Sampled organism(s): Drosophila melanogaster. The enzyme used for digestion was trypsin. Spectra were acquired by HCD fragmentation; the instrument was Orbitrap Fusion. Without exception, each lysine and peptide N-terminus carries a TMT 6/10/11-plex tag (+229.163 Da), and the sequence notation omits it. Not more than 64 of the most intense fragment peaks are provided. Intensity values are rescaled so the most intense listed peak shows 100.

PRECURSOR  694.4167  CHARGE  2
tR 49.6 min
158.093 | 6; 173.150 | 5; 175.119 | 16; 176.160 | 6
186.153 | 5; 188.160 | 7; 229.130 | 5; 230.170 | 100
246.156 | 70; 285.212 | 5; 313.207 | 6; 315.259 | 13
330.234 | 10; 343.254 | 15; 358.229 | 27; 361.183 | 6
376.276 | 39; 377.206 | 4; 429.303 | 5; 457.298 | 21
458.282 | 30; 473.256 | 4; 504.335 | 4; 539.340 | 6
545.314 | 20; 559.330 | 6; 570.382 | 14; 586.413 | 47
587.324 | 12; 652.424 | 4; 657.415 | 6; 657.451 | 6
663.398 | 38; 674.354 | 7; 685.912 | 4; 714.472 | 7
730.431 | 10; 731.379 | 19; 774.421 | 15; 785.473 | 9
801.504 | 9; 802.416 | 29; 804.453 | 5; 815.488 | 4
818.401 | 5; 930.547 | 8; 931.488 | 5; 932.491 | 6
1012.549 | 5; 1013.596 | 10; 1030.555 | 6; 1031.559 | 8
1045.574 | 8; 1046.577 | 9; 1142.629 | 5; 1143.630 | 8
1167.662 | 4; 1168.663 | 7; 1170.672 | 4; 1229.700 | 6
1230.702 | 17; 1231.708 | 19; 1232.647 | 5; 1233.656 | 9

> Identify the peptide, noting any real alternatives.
{"LDESGAPLK": "high"}

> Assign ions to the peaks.
230.170 = cleaved tag, 315.259 = a1, 343.254 = b1, 376.276 = y1, 458.282 = b2, 559.330 = a3, 586.413 = y3, 587.324 = b3, 657.451 = y4, 674.354 = b4, 714.472 = y5, 731.379 = b5, 774.421 = a6, 801.504 = y6, 802.416 = b6, 930.547 = y7, 1012.549 = b8, 1045.574 = y8, 1046.577 = y8+i

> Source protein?
glutamyl aminopeptidase (CG32473-RC, C7LAE2), residues 200 to 208; it is shared, with other genes numbering 2.